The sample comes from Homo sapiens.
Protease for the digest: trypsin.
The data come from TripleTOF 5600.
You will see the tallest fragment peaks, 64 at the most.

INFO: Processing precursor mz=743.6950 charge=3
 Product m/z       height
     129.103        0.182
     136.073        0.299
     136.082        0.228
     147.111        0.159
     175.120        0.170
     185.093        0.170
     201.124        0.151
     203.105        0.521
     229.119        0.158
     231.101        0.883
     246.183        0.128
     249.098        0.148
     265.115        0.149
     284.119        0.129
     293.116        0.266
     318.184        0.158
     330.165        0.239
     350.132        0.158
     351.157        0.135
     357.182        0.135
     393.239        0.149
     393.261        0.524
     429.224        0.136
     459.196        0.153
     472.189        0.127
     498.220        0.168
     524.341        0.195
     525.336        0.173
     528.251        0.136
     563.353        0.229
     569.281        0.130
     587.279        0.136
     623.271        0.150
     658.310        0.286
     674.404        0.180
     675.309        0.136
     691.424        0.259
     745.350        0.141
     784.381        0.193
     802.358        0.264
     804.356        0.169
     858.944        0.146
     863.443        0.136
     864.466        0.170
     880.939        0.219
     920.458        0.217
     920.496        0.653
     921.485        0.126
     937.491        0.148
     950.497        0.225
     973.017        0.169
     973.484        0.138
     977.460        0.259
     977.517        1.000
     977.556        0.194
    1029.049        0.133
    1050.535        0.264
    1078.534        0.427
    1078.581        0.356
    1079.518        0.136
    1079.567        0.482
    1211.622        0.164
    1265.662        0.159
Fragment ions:
- y1, 147.111
- y2, 246.183
- y5, 563.353
- y6, 691.424
- y9, 920.496
- y10, 977.517
- y11, 1078.534
- b2, 231.101
- b3, 330.165
- b6, 587.279
- b7, 658.310
- b8, 745.350
- b9, 802.358
- y1-H2O, 129.103
- y6-NH3, 674.404
- a2, 203.105
- GIF internal, 318.184
- VEAG internal, 357.182
Proposed peptide: TEVEAGASGYSVTGGGDQGIFVK
Certainty: 0.99
Close rivals: none close
Molecular formula: C96H149N25O36; Theoretical neutral mass: 2228.0597 Da; Protein: Protein AHNAK2 (AHNAK2, Q8IVF2); Protein positions: 117-139; Species: Homo sapiens